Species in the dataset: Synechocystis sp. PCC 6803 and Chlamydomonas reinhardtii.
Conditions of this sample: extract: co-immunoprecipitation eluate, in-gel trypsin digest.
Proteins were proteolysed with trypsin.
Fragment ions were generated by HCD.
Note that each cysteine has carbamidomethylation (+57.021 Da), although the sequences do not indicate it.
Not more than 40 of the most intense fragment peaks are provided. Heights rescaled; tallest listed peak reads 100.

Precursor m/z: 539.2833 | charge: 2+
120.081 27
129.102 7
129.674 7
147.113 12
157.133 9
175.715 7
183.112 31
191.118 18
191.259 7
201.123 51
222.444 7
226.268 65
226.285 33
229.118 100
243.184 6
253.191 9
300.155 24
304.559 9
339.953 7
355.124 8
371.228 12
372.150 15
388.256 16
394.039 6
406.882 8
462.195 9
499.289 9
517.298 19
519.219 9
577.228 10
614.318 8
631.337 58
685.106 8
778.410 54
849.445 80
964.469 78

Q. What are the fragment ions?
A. 147.113 y1, 388.256 y3, 517.298 y4, 631.337 y5, 778.410 y6, 849.445 y7, 964.469 y8, 229.118 b2, 300.155 b3, 129.102 y1-H2O, 371.228 y3-NH3, 499.289 y4-H2O, 614.318 y5-NH3, 201.123 a2, 372.150 internal-NEQ, 462.195 internal-AFNE, 519.219 internal-FNEQ, 120.081 F immonium

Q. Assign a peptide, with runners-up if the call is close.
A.
1. LDAFNEQLK (almost certain, 99%)

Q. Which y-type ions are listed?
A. y1, y3, y4, y5, y6, y7 and y8.

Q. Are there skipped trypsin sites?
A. No site was missed.

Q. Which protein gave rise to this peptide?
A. isoleucine--tRNA ligase (CHLRE_16g651750v5, A8J9F3, Chlamydomonas reinhardtii), residues 28 to 36; number of other genes with the same peptide: 1.